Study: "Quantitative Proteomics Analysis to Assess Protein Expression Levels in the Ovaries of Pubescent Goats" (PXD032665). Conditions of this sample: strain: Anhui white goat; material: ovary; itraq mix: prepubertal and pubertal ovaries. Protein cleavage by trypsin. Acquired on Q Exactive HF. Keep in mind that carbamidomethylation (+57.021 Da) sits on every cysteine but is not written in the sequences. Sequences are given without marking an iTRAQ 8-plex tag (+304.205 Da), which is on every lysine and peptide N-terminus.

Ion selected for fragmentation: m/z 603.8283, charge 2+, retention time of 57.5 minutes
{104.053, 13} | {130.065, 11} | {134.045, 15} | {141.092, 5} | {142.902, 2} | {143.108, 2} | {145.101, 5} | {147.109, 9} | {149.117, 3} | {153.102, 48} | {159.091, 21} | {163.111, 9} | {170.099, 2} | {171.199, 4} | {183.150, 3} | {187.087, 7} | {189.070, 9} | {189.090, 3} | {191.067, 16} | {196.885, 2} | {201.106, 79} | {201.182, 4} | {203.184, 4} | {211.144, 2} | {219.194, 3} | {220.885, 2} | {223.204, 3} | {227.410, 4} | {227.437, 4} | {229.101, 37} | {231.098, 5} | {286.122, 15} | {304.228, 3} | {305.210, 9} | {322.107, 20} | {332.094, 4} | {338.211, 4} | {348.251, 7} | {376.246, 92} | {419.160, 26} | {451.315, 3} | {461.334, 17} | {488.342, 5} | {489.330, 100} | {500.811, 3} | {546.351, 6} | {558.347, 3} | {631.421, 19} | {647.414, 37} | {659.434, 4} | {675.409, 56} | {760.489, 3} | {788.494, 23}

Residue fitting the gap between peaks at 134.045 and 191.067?
Delta = 57.022; match: glycine (G) (residue mass 57.021).

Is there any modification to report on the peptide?
Modifications to report: none.

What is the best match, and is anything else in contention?
ALWLPMGD
Confidence: 99%

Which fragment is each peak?
489.330: b2
376.246: b1
201.106: int PM-CO
675.409: b3
229.101: int PM
647.414: a3
419.160: y4
788.494: b4
159.091: immonium W
322.107: y3
461.334: a2
191.067: y2
286.122: int PMG
134.045: y1
104.053: immonium M
189.070: int MG
305.210: tag ion
348.251: a1
183.150: int LP-CO
211.144: int LP